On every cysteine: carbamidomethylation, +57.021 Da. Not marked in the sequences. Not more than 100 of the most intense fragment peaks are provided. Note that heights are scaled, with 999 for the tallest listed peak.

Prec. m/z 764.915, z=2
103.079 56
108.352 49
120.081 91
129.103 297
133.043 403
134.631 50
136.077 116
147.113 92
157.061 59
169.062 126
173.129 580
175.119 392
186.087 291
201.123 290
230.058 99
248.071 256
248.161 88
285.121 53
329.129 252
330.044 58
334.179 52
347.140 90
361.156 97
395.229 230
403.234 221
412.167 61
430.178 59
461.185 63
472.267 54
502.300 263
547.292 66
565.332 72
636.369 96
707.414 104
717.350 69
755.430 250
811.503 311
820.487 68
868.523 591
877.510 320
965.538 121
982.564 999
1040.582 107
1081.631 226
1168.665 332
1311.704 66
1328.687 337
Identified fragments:
  175.119 y1
  403.234 y3
  502.300 y4
  811.503 y7
  868.523 y8
  982.564 y9
  1081.631 y10
  1168.665 y11
  1328.687 y12
  201.123 b2
  361.156 b3
  965.538 y9-NH3
  430.178 b4-H2O
  173.129 a2
  230.058 internal CS-H2O
  248.071 internal CS
  329.129 internal VCS-H2O
  347.140 internal VCS
  133.043 C(cam) immonium
Hits:
1) TVCSVNGPLVVLDR (prob. 0.99)
Formula: C65H113N19O21S; Explained intensity: 66%; Backbone bonds with an ion: 9 of 13; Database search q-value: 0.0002; Organism: Homo sapiens; Neutral mass: 1527.815 Da; Stretches of unproven order: T1-V2, P8-V10, L12-D13

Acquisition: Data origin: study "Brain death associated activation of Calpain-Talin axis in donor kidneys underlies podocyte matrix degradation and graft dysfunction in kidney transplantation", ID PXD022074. The sample under study is from Homo sapiens. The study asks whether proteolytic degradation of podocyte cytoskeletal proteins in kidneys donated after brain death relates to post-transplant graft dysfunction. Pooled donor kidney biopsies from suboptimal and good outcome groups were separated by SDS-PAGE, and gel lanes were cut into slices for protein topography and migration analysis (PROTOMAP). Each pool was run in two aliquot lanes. The sample: run type: fraction series; material: kidney cortex biopsy, pooled; fraction: gel slice 13. Protein digestion was performed with trypsin. Spectra were acquired on Q Exactive HF.